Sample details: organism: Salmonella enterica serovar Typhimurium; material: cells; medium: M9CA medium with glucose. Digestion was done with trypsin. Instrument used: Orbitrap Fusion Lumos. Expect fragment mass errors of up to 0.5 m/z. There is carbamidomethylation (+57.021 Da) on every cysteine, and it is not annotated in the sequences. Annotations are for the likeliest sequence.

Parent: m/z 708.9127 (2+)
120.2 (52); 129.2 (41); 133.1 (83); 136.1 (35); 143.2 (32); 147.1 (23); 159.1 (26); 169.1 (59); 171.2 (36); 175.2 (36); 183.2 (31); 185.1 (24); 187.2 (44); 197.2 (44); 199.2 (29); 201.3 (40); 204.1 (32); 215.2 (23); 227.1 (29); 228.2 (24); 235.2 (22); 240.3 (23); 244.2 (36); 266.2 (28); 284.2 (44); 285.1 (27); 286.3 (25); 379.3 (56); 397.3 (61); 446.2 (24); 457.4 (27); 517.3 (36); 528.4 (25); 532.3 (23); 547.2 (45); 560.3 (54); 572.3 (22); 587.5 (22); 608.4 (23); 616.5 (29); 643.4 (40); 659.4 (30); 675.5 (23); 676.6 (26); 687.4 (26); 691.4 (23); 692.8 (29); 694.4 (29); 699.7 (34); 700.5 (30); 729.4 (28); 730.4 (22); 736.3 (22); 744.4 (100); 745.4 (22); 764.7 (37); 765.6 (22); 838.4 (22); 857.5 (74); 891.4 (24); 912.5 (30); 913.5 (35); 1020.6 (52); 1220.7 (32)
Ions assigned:
y1: 175.2
y4: 446.2
y5: 517.3
y6: 616.5
y7: 687.4
y8: 744.4
y9: 857.5
y10: 1020.6
y12: 1220.7
b2: 197.2
b3: 284.2
b4: 397.3
b5: 560.3
b3-H2O: 266.2
b4-H2O: 379.3
a2: 169.1
a5: 532.3
p-H2O^2+: 699.7
imm(Y): 136.1
y8 isotope: 745.4
Assignment: (+26)-AVSLYLGAVAATVR
Reliability: probable
Could also be: none found
Mods: an acetaldehyde adduct on the N-terminus; Monoisotopic mass: 1415.8136 Da; Bond coverage: 10 of 13; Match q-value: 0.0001